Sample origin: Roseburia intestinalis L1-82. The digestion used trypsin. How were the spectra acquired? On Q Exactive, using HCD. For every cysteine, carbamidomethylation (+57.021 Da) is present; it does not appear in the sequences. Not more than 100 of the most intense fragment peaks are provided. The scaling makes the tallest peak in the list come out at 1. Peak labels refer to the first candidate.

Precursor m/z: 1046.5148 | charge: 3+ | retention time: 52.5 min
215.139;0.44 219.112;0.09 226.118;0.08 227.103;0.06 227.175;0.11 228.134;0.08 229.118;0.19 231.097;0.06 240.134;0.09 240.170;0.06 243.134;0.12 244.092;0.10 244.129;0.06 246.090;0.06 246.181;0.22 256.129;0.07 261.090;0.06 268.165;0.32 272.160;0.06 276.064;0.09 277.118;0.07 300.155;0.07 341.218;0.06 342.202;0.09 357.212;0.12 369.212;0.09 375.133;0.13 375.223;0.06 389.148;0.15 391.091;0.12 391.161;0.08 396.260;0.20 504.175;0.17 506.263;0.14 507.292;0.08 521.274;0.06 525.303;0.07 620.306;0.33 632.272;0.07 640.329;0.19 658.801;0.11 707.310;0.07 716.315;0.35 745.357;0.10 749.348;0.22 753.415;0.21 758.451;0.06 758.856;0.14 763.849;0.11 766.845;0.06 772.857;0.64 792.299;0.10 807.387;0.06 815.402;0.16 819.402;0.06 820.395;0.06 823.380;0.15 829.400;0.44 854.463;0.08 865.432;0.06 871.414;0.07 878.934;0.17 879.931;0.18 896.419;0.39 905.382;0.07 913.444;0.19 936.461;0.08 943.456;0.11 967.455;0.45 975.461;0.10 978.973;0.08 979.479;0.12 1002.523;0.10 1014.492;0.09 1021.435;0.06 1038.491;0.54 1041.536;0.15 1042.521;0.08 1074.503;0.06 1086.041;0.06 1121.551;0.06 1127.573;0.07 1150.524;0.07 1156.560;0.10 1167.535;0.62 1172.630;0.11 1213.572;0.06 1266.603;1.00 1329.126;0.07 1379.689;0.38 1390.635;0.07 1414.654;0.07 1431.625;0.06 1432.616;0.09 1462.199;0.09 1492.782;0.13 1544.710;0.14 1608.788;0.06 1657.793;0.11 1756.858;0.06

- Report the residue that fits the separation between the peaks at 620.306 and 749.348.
  The spacing comes out at 129.042. That corresponds to glutamate (E), residue mass 129.043.

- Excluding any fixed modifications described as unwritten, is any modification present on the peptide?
  Nope.

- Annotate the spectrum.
  246.18 (y2 +VK), 375.22 (y3 +E), 506.26 (y4 +M), 620.31 (y5 +N), 749.35 (y6 +E), 896.42 (y7 +F), 967.46 (y8 +A), 1038.49 (y9 +A), 1167.54 (y10 +E), 1266.60 (y11 +V), 1379.69 (y12 +I), 1492.78 (y13 +L), 1462.20 (y25 2+), 215.14 (b2 +IT), 369.21 (b4 +PG), 854.46 (b8), 1127.57 (b10 +LC), 823.38 (b14 2+), 879.93 (b15 2+ +L), 936.46 (b16 2+ +I), 1086.04 (b19 2+ +VEA), 1121.55 (b20 2+ +A), 357.21 (y3-H2O), 871.41 (b15-NH3 2+), 341.22 (a4), 219.11 (internal AF), 227.18 (internal LI), 229.12 (internal DL), 244.09 (internal EN), 244.13 (internal KD), 246.09 (internal NM), 256.13 (internal TPG), 261.09 (internal ME), 268.17 (internal PGL), 276.06 (internal DC), 277.12 (internal FE), 300.16 (internal VEA), 342.20 (internal DLI), 375.13 (internal ENM), 389.15 (internal DLC), 391.09 (internal DCD), 391.16 (internal FEN), 396.26 (internal PGLK), 504.18 (internal DCDL), 525.30 (internal PGLKE), 640.33 (internal PGLKED)

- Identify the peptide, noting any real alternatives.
  ITPGLKEDLCKDCDLIVEAAFENMEVK (0.98)

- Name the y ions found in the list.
  y2, y3, y4, y5, y6, y7, y8, y9, y10, y11, y12, y13 and y25.

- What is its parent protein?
  3-hydroxybutyryl-CoA dehydrogenase (hbd, A0AAQ2UA55), residues 69 to 95; number of other genes with the same peptide: 1.

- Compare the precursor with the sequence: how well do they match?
  +3.0 ppm, based on a calculated m/z of 1046.5116.